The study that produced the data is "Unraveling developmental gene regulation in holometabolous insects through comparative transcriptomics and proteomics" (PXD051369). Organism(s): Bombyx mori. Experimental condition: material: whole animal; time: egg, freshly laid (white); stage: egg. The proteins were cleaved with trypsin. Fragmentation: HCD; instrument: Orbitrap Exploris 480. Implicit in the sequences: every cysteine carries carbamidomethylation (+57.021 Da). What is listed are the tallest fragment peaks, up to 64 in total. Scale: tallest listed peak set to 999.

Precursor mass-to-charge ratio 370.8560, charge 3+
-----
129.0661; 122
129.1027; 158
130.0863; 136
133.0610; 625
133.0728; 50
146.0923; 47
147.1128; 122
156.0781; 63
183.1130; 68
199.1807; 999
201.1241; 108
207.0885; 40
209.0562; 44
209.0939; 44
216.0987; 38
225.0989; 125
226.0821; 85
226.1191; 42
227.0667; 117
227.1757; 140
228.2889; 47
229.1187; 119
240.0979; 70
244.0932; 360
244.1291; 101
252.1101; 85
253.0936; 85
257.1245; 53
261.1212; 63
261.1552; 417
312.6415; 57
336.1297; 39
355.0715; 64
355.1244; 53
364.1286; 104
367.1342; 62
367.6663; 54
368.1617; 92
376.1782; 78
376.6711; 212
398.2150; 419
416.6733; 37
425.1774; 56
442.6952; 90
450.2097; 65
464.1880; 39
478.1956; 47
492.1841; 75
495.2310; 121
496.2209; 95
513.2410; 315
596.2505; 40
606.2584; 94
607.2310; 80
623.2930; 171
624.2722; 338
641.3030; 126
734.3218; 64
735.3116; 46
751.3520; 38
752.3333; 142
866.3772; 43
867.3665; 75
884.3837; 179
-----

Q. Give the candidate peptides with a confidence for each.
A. {"LIDQQN(+0.98)HNK": "confident"}

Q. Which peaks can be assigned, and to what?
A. 147.1128 y1; 261.1552 y2; 398.2150 y3; 513.2410 y4; 257.1245 y4++; 641.3030 y5; 884.3837 y7; 442.6952 y7++; 227.1757 b2; 129.1027 y1-H2O; 130.0863 y1-NH3; 244.1291 y2-NH3; 495.2310 y4-H2O; 624.2722 y5-NH3; 312.6415 y5-NH3++; 752.3333 y6-NH3; 376.6711 y6-NH3++; 866.3772 y7-H2O; 867.3665 y7-NH3; 199.1807 a2; 201.1241 int(ID-CO); 216.0987 int(DQ-CO); 225.0989 int(N(+0.98)H-CO); 229.1187 int(ID); 244.0932 int(DQ); 252.1101 int(HN); 253.0936 int(N(+0.98)H); 367.1342 int(N(+0.98)HN)